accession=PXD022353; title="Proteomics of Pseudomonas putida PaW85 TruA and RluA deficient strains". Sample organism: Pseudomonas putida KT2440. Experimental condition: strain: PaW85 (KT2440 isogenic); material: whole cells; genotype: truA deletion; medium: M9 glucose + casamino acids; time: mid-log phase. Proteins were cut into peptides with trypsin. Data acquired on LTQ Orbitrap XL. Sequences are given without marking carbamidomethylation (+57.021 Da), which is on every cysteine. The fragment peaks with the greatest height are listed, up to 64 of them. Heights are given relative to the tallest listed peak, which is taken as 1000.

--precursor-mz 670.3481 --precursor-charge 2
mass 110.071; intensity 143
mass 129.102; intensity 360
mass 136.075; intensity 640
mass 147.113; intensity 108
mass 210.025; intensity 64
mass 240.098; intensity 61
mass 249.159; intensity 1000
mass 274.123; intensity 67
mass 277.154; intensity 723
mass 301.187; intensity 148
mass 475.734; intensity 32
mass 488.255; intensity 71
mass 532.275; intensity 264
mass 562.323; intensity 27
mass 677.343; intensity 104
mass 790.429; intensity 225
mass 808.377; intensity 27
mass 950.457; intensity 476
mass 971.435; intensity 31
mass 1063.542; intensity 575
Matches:
1) YLLCLDDTAKK (near certain, 99%)
Share of listed intensity explained: 92% | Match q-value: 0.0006 | Source protein: Phosphate transporter (pitB, Q88N43) | Position in protein: 333-343 | Observed mass: 1338.682 Da
Annotation:
y_1: 147.113
y_5: 562.323
y_6: 677.343
y_7: 790.429
y_8: 950.457
y_8^2: 475.734
y_9: 1063.542
y_9^2: 532.275
b_2: 277.154
y_1-H2O: 129.102
a_2: 249.159
internal LC: 274.123
internal TAK: 301.187
imm. Y: 136.075